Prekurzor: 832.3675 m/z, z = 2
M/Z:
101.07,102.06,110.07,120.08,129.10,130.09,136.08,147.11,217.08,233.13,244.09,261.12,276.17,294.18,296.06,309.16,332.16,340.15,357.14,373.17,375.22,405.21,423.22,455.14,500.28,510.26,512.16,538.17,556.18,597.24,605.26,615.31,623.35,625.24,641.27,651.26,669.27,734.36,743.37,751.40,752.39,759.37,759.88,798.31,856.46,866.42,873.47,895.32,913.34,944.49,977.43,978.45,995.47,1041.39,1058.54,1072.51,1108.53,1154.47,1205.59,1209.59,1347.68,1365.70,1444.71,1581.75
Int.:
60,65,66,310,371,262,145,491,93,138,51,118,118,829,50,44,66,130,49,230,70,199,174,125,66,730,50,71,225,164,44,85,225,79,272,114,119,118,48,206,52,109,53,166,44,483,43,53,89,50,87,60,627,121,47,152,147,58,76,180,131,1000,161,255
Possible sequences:
- M[Oxidation]C[Trioxidation]RTLEDQLSEFK, 0.90
Modifications: oxidation on M1 and trioxidation on C2 | Calculated mass: 1662.7229 Da | Measured neutral mass: 1662.720 Da
Peak identities: 147.11 -> y1; 294.18 -> y2; 423.22 -> y3; 510.26 -> y4; 623.35 -> y5; 751.40 -> y6; 866.42 -> y7; 995.47 -> y8; 1108.53 -> y9; 1209.59 -> y10; 1365.70 -> y11; 455.14 -> b3; 556.18 -> b4; 669.27 -> b5; 798.31 -> b6; 913.34 -> b7; 1041.39 -> b8; 1154.47 -> b9; 129.10 -> y1-H2O; 130.09 -> y1-NH3; 276.17 -> y2-H2O; 405.21 -> y3-H2O; 734.36 -> y6-NH3; 978.45 -> y8-NH3; 1347.68 -> y11-H2O; 538.17 -> b4-H2O; 651.26 -> b5-H2O; 895.32 -> b7-H2O; 641.27 -> a5; 217.08 -> SE internal; 244.09 -> DQ internal; 500.28 -> RTLE internal; 101.07 -> Imm-Q; 102.06 -> Imm-E; 120.08 -> Imm-F

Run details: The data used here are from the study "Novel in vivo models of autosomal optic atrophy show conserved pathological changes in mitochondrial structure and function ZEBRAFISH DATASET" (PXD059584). The sample is from Danio rerio. The sample: material: larval heads. The proteins had been digested by trypsin. Note that the instrument was Q Exactive. The software merged each recognised isotope cluster into one peak at charge 1.